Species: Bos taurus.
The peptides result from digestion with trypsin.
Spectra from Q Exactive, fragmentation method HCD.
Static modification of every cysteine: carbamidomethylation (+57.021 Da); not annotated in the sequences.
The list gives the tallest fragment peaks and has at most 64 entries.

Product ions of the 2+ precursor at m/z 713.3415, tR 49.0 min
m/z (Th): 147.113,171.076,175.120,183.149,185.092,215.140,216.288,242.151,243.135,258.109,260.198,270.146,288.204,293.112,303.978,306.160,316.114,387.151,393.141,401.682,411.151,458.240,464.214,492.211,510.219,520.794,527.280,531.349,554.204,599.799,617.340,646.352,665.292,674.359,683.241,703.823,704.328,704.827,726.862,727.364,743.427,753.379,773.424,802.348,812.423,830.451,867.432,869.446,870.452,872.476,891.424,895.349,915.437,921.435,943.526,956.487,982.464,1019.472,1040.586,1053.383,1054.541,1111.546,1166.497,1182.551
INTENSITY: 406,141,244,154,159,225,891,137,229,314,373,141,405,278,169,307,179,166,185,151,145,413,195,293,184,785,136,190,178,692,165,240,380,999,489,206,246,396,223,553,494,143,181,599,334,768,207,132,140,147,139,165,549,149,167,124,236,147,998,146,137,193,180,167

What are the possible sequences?
[Acetyl]-MENHEPDGTIIK (98%)

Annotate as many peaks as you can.
743.427 (y7); 683.241 (b5); 147.113 (y1); 704.827 (prec-NH3++); 260.198 (y2); 704.328 (prec-H2O++); 531.349 (y5); 1166.497 (b10); 554.204 (b4); 872.476 (y8); 1053.383 (b9)
Probably co-isolated: AGEEPLGVGSVAAGGR (2+, m/z 713.87): 175.120 (y1); 258.109 (b3); 387.151 (b4); 617.340 (y7); 674.359 (y8); 753.379 (b8); 773.424 (y9); 830.451 (y10); 1040.586 (y12)